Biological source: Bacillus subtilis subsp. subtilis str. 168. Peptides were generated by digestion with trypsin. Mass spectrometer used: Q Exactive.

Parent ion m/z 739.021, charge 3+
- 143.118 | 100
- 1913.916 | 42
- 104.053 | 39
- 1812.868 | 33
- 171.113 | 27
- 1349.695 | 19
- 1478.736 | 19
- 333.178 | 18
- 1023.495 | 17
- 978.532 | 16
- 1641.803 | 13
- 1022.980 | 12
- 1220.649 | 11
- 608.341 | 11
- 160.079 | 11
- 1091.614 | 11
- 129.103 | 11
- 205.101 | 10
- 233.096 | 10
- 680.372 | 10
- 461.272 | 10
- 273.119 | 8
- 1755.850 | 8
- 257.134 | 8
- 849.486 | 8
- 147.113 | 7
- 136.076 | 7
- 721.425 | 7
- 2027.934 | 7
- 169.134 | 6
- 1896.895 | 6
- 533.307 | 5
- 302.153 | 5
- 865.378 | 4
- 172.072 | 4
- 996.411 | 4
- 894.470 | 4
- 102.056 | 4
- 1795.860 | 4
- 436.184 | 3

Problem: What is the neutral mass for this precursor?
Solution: With 1.00728 as the proton mass, (m/z − 1.00728) × 3 = 2214.041 Da.

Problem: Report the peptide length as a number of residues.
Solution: 19 residues in total.

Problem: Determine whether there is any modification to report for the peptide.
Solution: None.

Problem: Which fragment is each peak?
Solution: 102.056: immonium E, 104.053: immonium M, 129.103: y1-H2O, 136.076: immonium Y, 143.118: a2, 147.113: y1, 171.113: b2, 172.072: internal-GN, 205.101: internal-MT-CO, 233.096: internal-MT, 273.119: internal-TGN, 302.153: b3, 333.178: y3, 436.184: internal-TGNY, 461.272: y4, 608.341: y5, 721.425: y6, 849.486: y7, 978.532: y8, 1022.980: y17(2+), 1091.614: y9, 1220.649: y10, 1349.695: y11, 1478.736: y12, 1641.803: y13, 1755.850: y14, 1812.868: y15, 1896.895: y16-NH3, 1913.916: y16, 2027.934: y17-NH3

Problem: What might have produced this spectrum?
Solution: GIMTGNYEEEIEQLFKGEK 0.99

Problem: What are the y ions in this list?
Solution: y1, y3, y4, y5, y6, y7, y8, y9, y10, y11, y12, y13, y14, y15, y16 and y17.